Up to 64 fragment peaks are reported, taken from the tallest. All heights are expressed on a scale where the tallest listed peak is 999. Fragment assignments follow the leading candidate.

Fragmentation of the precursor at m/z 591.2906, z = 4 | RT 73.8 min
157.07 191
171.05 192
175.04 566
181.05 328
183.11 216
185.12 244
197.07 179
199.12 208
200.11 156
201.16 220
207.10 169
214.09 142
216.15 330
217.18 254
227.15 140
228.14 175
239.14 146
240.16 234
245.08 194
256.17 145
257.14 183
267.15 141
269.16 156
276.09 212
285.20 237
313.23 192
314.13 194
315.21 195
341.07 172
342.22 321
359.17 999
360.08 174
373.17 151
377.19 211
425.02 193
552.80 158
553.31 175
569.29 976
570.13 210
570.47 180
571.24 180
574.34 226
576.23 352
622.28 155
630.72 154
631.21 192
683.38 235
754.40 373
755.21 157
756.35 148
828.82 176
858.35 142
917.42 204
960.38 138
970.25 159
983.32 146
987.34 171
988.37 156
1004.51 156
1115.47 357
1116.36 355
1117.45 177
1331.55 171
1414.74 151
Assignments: {"175.04": "y1", "359.17": "y3", "569.29": "y5", "285.20": "y5 2+", "683.38": "y6", "342.22": "y6 2+", "754.40": "y7", "917.42": "y8", "216.15": "b2", "631.21": "b16 3+", "157.07": "y1-H2O", "245.08": "y2-NH3", "199.12": "b2-NH3", "314.13": "b3-NH3", "960.38": "a8", "360.08": "y3 13C", "570.13": "y5 13C", "755.21": "y7 13C"}
ID: SQDPFQEREAEKYANPIPSR
Certainty: high
Mods: none
Formula: C102H156N30O35
Error: -0.7 ppm
Bonds covered: 8 of 19
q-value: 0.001
Protein's organism: Escherichia coli
Observed mass: 2361.133 Da
Order taken from the database: S1-Q2, D3-K12, P18-S19

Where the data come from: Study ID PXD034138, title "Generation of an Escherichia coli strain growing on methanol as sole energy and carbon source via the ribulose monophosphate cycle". The sample is from Escherichia coli. The study compares the proteome of an ancestral methanol-dependent Escherichia coli strain (BW25113 ΔfrmA ΔtpiA expressing mdh, hps and phi) grown on methanol plus pyruvate with that of an evolved synthetic methylotroph grown on methanol alone. Five biological replicate cultures per strain were harvested at mid-exponential phase and analysed by label-free proteomics. Experimental condition: material: cells. Digested with trypsin. Recorded on Orbitrap Fusion Lumos. Expect fragment mass errors of up to 0.5 m/z.